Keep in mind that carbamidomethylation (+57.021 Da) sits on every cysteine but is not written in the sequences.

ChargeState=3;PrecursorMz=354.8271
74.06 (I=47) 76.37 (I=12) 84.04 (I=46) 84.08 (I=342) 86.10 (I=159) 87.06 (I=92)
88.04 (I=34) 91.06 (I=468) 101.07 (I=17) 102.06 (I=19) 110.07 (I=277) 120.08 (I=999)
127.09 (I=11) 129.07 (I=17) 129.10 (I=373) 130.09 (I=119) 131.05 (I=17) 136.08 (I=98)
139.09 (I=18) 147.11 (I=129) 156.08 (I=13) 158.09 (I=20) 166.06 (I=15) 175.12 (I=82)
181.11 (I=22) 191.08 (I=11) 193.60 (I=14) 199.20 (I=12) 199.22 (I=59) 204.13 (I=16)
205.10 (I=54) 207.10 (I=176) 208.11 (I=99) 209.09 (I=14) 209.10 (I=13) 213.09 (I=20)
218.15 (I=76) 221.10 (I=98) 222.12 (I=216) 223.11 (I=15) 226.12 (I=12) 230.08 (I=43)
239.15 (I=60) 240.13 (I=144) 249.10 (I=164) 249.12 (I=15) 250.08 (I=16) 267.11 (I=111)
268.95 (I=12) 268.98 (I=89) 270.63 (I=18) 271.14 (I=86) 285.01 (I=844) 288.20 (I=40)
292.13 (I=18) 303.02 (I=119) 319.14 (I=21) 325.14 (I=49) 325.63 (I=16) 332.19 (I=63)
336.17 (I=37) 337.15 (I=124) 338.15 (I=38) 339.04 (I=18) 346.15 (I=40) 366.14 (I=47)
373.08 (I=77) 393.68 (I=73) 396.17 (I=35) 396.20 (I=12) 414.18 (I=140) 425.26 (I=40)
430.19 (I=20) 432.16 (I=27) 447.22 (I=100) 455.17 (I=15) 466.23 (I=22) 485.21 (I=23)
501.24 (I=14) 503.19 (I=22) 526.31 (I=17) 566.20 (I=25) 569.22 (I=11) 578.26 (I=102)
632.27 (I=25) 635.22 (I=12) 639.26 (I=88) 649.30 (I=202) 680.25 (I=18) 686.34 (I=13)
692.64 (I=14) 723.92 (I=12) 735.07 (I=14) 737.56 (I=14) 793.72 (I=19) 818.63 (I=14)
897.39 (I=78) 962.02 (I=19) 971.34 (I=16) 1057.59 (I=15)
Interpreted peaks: 147.11 is y1, 74.06 is y1^2, 218.15 is y2, 332.19 is y3, 447.22 is y4, 578.26 is y5, 649.30 is y6, 393.68 is y7^2, 414.18 is b3, 485.21 is b4, 366.14 is b6^2, 129.10 is y1-H2O, 130.09 is y1-NH3, 430.19 is y4-NH3, 632.27 is y6-NH3, 897.39 is y8-H2O, 396.17 is b3-H2O, 249.12 is a2, 338.15 is internal-EHA, 432.16 is internal-AMDN, 455.17 is internal-HAMD, 84.04 is Imm-E-H2O, 84.08 is Imm-K-NH3, 87.06 is Imm-N, 88.04 is Imm-D, 102.06 is Imm-E, 110.07 is Imm-H, 120.08 is Imm-F
Candidate sequences:
1. FEHAMDNAK (prob. 99%)
Calculated mass: 1061.4600 Da | Mass error: -0.5 ppm | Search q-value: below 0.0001 | Protein match: ABC transporter ATP-binding protein/permease (FUT82_04290, A0A0B7GVY7) | Protein positions: 331-339 | Observed mass: 1061.459 Da | Residues whose order the peaks leave open: F1-E2

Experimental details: Sample conditions: organism: Treponema phagedenis; material: cell pellet. For digestion, trypsin was used. Run on Q Exactive.